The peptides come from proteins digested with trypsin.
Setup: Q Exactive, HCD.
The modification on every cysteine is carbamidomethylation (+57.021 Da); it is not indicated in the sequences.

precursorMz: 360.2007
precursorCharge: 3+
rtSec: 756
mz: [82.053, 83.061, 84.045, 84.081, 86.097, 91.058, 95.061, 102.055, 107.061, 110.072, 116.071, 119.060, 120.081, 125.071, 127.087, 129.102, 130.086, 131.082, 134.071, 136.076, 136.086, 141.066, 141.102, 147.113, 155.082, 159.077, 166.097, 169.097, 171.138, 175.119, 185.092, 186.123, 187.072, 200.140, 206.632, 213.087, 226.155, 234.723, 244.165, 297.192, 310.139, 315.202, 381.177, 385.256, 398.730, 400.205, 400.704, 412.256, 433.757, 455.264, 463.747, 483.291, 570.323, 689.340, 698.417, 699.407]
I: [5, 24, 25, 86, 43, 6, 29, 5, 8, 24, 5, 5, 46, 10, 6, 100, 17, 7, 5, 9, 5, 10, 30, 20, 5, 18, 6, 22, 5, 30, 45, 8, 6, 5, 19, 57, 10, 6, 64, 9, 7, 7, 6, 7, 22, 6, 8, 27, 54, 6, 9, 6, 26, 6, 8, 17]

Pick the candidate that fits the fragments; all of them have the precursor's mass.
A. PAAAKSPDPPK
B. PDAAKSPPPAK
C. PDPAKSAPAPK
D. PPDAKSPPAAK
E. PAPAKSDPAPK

The answer is C.

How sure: confident, 99%
Assigned peaks: y1 = 147.113; y2 = 244.165; y3 = 315.202; y4 = 412.256; y4++ = 206.632; y5 = 483.291; y6 = 570.323; y7 = 698.417; y9++ = 433.757; b2 = 213.087; b3 = 310.139; b4 = 381.177; y1-H2O = 129.102; y1-NH3 = 130.086; y2-H2O = 226.155; y3-H2O = 297.192; a2 = 185.092; internal PAKSA = 455.264; K-NH3 immonium = 84.081